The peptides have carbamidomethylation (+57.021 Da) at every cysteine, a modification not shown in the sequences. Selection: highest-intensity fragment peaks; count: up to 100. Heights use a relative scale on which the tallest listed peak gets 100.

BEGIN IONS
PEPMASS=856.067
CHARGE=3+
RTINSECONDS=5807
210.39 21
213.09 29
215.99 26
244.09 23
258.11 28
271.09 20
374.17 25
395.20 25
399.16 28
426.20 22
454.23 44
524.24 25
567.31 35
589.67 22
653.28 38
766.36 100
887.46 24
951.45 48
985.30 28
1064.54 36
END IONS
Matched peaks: 395.20: y3 +TM(ox)K | 524.24: y4 +E | 653.28: y5 +E | 766.36: y6 +L | 951.45: y8 +NA | 1064.54: y9 +L | 258.11: b3 +GAE | 887.46: b10 | 454.23: b5-H2O | 567.31: b6-H2O
Candidate peptides:
1. GAEITISASGADENDALNALEETM(ox)K (90%)
Calculated monoisotopic mass: 2565.1752 Da | Matched intensity: 62% | From protein: Phosphocarrier protein HPr (ptsH, P08877) | Protein positions: 58-82 | Species: Bacillus subtilis | Neutral mass: 2565.179 Da | Order not fixed by the main ion series: G1-E3, I4-G10, A11-A16, N18-A19, T23-K25

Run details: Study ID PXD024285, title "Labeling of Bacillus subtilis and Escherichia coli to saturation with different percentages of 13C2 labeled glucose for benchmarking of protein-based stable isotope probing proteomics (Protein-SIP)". The study's record names Escherichia coli and Bacillus subtilis subsp. subtilis 6051-HGW. Sample details: strain: ATCC 6051; material: cells; medium: Bacillus minimal medium with glucose; treatment: glucose-2-13C labeling; dose: 0% 13C2 glucose (natural abundance). Proteins were cut into peptides with trypsin. Spectra were acquired by HCD fragmentation; the instrument was Q Exactive Plus.